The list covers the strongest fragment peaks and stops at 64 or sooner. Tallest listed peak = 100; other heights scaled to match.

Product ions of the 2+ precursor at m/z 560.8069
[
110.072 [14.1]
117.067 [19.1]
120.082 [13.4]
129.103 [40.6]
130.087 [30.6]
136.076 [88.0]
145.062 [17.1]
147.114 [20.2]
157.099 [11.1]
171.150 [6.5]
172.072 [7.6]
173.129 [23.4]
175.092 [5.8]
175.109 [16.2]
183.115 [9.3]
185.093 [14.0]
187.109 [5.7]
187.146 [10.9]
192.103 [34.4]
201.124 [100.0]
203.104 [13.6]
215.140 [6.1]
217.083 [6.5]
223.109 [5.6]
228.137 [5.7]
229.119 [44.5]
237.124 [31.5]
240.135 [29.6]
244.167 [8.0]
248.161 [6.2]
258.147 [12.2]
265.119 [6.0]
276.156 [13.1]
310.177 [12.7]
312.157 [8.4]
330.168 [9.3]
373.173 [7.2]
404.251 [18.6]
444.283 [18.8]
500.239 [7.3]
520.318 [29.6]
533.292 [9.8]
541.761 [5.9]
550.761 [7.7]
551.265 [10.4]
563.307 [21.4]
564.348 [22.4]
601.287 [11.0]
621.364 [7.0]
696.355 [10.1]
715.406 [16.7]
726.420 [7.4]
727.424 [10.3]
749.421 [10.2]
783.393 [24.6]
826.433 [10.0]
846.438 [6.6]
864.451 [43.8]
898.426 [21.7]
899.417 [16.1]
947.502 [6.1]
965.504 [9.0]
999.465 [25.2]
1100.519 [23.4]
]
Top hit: TIDRDPIYK, 0.98
Modified residues: none
Molecular formula: C50H81N13O16
Error: +6.1 ppm
Matched intensity: 23%
Species: Saccharomyces cerevisiae
Observed mass: 1119.599 Da
Stretches of unproven order: T1-I2, R4-D5, P6-I7
Annotated peaks: 147.114 is y1 | 310.177 is y2 | 520.318 is y4 | 215.140 is b2 | 330.168 is b3 | 129.103 is y1-18 | 130.087 is y1-17 | 312.157 is b3-18 | 187.146 is a2 | 136.076 is imm(Y)

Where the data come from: Species sampled: Saccharomyces cerevisiae. For digestion, trypsin was used. Precursors were fragmented using HCD.